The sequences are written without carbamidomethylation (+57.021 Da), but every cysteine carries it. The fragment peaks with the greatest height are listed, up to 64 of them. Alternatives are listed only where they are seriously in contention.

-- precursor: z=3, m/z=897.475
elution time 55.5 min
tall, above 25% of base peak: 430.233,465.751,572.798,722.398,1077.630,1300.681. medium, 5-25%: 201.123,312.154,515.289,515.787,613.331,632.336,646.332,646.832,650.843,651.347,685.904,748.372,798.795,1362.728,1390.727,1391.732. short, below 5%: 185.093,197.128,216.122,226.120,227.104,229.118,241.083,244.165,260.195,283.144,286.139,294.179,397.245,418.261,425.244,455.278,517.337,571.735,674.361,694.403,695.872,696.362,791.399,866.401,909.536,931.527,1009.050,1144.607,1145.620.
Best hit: RAYLFAHAVDFVPSEENNLVGTLK
ID confidence: fairly confident, 90%
Mods: none
Cleavages seen: 10 of 23
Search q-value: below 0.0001
Protein: Pre-rRNA-processing protein TSR1 homolog (TSR1, Q2NL82)
Taxon: Homo sapiens
Order taken from the database: R1-A6, P13-L19, G21-T22, L23-K24
Matched peaks:
185.093: internal PS
197.128: internal VP
201.123: y4-17(2+)
260.195: y2
286.139: internal AVD
418.261: y4
430.233: b7(2+)
465.751: b8(2+)
515.289: b9(2+)
515.787: b9(2+) 13C
517.337: y5
572.798: b10(2+)
646.332: b11(2+)
646.832: b11(2+) 13C
650.843: y12(2+)
651.347: y12(2+) 13C
694.403: a6
695.872: b12(2+)
722.398: b6
1144.607: b10
1145.620: b10 13C
1300.681: y12
1362.728: a12
1390.727: b12

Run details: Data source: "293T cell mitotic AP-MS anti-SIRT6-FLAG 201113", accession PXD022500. In terms of species, the sample is from Homo sapiens. Conditions of this sample: strain: HEK293T; material: cells; treatment: paclitaxel (mitotic arrest); time: mitosis; medium: DMEM with 10% fetal bovine serum; extract: anti-FLAG immunoprecipitation, in-gel digest. Proteins were subjected to digestion with trypsin. These are HCD spectra acquired on Q Exactive HF.